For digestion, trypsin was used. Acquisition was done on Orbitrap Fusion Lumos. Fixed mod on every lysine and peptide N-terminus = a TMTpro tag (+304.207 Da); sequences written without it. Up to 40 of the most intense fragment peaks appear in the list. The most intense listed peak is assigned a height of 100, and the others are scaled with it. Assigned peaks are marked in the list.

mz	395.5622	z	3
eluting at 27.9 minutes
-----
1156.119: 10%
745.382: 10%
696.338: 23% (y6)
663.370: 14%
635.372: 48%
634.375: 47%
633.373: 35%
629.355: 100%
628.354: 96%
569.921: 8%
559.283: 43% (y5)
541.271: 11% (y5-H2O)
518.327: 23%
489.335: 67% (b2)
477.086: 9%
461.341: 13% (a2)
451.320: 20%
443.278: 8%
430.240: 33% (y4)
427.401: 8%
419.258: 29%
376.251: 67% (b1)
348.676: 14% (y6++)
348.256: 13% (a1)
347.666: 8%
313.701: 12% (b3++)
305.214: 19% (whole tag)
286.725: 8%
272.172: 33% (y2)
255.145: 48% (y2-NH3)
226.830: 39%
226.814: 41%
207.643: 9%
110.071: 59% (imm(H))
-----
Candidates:
* AIHEASPR: 99%
Mods: only the fixed ones
Molecular formula: C45[13C]7H86N14[15N]2O15
Calculated monoisotopic mass: 1183.6634 Da
Mass error: +1.1 ppm
Matched intensity: 44%
Bond coverage: 5 of 7
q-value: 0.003
Observed mass: 1183.665 Da